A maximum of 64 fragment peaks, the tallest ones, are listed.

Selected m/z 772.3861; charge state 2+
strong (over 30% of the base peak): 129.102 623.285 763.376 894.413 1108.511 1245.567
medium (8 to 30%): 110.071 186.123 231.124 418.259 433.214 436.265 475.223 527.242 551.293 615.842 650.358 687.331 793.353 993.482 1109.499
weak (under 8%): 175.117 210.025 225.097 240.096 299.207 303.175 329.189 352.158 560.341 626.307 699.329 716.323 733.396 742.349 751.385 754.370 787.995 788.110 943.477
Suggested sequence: LGKHDVTC[Carbamidomethyl]TVSGGGR, near certain
Mods: carbamidomethylation on C8
Formula: C62H106N22O22S
Calculated mass: 1542.7573 Da
Matched intensity: 71%
Bonds covered: 8 of 14
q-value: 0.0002
Protein: Small ribosomal subunit protein uS9m (MRPS9, P82933)
Protein's organism: Homo sapiens
Precursor neutral mass: 1542.758 Da
Annotation:
175.117,y1
433.214,y5
793.353,y8
894.413,y9
993.482,y10
1108.511,y11
1245.567,y12
623.285,y12++
687.331,y13++
299.207,b3
436.265,b4
551.293,b5
650.358,b6
418.259,b4-H2O
733.396,b7-H2O
763.376,precursor-H2O++
186.123,GK internal
352.158,HDV internal
110.071,imm(H)

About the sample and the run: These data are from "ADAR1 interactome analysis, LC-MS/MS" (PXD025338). In terms of species, the sample is from Homo sapiens. Sample conditions: strain: HEK-293T; material: cells. Proteins were cut into peptides with trypsin. MS instrument: Q Exactive | fragmentation: HCD.